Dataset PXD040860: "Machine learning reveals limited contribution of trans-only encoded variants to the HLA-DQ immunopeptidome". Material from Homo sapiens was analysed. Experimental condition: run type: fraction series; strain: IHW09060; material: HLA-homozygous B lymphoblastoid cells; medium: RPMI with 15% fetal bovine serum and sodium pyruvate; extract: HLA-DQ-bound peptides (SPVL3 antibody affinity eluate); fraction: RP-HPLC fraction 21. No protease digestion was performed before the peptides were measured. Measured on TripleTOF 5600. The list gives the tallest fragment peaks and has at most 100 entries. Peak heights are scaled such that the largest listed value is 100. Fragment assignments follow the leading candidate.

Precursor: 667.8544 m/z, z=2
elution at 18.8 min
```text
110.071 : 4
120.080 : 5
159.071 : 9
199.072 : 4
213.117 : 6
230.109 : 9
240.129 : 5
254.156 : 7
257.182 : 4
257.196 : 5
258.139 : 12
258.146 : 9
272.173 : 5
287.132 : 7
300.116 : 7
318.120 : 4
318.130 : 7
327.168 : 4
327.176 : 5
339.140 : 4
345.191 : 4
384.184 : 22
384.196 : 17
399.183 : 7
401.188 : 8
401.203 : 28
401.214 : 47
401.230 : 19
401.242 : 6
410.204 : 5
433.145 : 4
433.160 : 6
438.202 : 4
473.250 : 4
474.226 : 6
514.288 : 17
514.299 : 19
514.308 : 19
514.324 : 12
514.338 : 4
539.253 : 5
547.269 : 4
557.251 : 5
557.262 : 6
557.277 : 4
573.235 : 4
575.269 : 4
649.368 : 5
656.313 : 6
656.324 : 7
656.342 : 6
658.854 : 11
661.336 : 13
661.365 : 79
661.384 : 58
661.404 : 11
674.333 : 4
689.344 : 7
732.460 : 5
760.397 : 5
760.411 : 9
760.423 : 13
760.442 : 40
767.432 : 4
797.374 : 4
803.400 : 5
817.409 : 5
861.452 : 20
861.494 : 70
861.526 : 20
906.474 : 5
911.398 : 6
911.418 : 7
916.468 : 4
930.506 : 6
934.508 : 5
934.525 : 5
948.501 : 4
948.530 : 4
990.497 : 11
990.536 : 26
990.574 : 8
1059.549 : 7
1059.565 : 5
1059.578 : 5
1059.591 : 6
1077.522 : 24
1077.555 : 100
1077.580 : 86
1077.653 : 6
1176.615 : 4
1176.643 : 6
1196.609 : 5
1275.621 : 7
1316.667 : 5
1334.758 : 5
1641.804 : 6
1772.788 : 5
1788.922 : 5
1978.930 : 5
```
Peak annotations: 401.214 = y3 +PRE; 514.299 = y4 +L; 661.365 = y5 +F; 760.442 = y6 +V; 861.494 = y7 +T; 990.536 = y8 +E; 1077.555 = y9 +S; 1176.615 = y10 +V; 159.071 = b2 +TG; 258.146 = b3 +V; 474.226 = b5 +SE; 575.269 = b6 +T; 674.333 = b7 +V; 934.508 = b9 +FL; 287.132 = y2-17; 384.184 = y3-17; 1059.549 = y9-18; 240.129 = b3-18; 327.168 = b4-18; 557.262 = b6-18; 656.324 = b7-18; 803.400 = b8-18; 916.468 = b9-18; 547.269 = a6; 658.854 = precursor-18^2+; 300.116 = int SET-18; 318.130 = int SET; 514.308 = int FLPR; 120.080 = F immonium
First choice: TGVSETVFLPRE, probability 0.99
Modified residues: none
Formula: C59H95N15O20
Calculated monoisotopic mass: 1333.6878 Da
Precursor error: +4.8 ppm
Explained intensity: 45%
Cleavages seen: 8 of 11
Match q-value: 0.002
Source protein: HLA class II histocompatibility antigen, DR alpha chain (HLA-DRA, P01903)
Taxon: Homo sapiens
Order taken from the database: T1-G2, P10-E12